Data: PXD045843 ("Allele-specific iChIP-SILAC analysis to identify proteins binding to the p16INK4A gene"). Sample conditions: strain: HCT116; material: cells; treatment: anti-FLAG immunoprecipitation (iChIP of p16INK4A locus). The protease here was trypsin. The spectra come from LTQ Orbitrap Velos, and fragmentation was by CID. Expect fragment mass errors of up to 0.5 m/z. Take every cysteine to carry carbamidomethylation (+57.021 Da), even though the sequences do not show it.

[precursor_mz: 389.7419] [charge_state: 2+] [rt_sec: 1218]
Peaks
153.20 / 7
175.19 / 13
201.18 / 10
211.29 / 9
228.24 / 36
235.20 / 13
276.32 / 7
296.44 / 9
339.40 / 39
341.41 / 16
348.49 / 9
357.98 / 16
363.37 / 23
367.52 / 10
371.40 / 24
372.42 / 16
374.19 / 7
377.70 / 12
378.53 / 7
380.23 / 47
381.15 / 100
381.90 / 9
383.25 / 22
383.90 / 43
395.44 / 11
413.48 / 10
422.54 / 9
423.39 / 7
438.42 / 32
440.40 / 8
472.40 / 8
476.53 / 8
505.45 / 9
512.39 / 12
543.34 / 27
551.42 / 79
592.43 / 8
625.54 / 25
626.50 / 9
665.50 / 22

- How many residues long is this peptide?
  7 amino acid residues.

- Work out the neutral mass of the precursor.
  From (m/z − 1.00728) × 2 we get 777.469 Da.

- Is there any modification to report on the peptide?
  Yes, this peptide carries a heavy SILAC label on K7.

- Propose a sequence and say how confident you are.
  #1 LNLVGEK(+6) 0.99

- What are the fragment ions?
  {"precursor-H2O++": 381.15, "y5+": 551.42, "y3+": 339.40, "b2+": 228.24, "y4+": 438.42, "y6+": 665.50, "b3+": 341.41, "b2-NH3+": 211.29, "b4+": 440.40, "y1+": 153.20, "y5++": 276.32}

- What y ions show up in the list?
  y1, y3, y4, y5 and y6.